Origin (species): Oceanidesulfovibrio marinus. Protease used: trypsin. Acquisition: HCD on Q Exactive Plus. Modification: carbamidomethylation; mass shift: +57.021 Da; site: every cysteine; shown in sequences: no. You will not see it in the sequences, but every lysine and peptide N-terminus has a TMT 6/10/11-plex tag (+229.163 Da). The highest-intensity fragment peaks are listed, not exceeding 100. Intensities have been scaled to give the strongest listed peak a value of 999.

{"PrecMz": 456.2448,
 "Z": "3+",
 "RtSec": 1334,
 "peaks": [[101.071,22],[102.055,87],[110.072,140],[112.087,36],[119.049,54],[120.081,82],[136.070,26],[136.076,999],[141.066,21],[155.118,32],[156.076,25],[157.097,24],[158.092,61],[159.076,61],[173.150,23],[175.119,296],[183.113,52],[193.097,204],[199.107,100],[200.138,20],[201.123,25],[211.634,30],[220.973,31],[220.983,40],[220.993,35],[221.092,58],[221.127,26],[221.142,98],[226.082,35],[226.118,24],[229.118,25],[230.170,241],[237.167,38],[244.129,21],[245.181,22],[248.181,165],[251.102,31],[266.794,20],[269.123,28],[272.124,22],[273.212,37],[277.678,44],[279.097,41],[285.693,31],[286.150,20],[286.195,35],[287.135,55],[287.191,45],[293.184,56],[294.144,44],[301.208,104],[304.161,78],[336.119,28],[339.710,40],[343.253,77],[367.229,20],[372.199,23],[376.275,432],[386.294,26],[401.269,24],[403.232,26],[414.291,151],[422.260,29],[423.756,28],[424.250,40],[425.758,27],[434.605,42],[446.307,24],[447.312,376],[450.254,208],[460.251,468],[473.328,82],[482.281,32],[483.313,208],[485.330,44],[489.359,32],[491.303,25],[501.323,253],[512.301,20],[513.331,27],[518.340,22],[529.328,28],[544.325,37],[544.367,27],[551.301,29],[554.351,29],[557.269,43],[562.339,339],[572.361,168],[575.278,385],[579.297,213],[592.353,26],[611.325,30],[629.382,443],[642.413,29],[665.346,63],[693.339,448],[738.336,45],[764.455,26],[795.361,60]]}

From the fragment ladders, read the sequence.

The 3+ precursor ion, m/z 456.2448, has neutral mass 1365.713 Da.

Here is the y series, read from the C-terminus and starting from water plus a proton (19.018):
y1 175.119: +156.101 = R
y2 304.161: +129.042 = E
y3 403.232: +99.071 = V
y4 460.251: +57.019 = G
y5 575.278: +115.027 = D
y6 738.336: +163.058 = Y
y7 795.361: +57.025 = G
MH+ - last y ion: 571.36 = a gap that fits R + W, after taking off the terminal +229.16 (order open)

We read the b series from the N-terminus, starting from a proton (1.007):
b1 301.208: +300.201 = A with the terminal +229.16
b2 414.291: +113.083 = L/I
b3 501.323: +87.032 = S
b4 572.361: +71.038 = A
b5 629.382: +57.021 = G

Answer: the peptide is ALSAGYDGVER, with calculated mass 1365.709 Da. The mass differences alone cannot distinguish L from I.

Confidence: high
Peak labels:
- imm. E, 102.055
- imm. R-NH3, 112.087
- imm. Y, 136.076
- int(SA-H2O), 141.066
- int(GV), 157.097
- y1-NH3, 158.092
- int(SA), 159.076
- y1, 175.119
- int(LS-H2O), 183.113
- int(GY-CO), 193.097
- int(LS), 201.123
- int(GY), 221.092
- int(VE), 229.118
- intact tag, 230.170
- int(YD-CO), 251.102
- int(DGV), 272.124
- a1, 273.212
- int(YD), 279.097
- y2-H2O, 286.150
- y2-NH3, 287.135
- b1, 301.208
- y2, 304.161
- int(GYD), 336.119
- a2, 386.294
- y3, 403.232
- b2, 414.291
- y4, 460.251
- a3, 473.328
- b3-H2O, 483.313
- b3, 501.323
- a4, 544.367
- b4-H2O, 554.351
- y5-H2O, 557.269
- b4, 572.361
- y5, 575.278
- b5, 629.382
- y6, 738.336
- y7, 795.361